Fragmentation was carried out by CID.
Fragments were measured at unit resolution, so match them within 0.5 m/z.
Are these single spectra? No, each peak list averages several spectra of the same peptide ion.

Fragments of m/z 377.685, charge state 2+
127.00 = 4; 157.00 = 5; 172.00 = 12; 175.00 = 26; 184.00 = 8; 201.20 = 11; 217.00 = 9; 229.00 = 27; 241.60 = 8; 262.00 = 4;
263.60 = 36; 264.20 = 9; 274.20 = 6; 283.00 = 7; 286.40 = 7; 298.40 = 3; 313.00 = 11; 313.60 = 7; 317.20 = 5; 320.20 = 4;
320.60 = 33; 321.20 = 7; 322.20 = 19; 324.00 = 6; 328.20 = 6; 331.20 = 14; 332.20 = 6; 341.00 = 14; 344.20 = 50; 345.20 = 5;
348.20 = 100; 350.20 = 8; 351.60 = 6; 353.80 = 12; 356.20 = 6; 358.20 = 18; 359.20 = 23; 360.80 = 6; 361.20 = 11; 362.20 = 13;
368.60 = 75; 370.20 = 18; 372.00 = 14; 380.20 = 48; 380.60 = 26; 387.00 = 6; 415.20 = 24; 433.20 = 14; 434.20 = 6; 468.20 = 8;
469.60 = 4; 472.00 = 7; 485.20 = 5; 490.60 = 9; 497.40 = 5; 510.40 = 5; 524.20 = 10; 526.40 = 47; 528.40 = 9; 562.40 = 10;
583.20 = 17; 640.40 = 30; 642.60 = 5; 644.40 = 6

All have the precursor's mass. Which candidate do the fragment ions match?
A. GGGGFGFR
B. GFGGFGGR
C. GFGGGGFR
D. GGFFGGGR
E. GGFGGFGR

A
Matched ions (b and y): 10 for A, 2 for B, 4 for C, 4 for D and 4 for E.

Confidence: confident, 98%
Peaks accounted for:
175.00: y1 +R
322.20: y2 +F
526.40: y4 +FG
263.60: y4^2
583.20: y5 +G
640.40: y6 +G
320.60: y6^2
172.00: b3 +GGG
229.00: b4 +G
433.20: b6 +FG
361.20: y3-H2O
362.20: y3-NH3
358.20: b5-H2O
415.20: b6-H2O
368.60: prec-H2O^2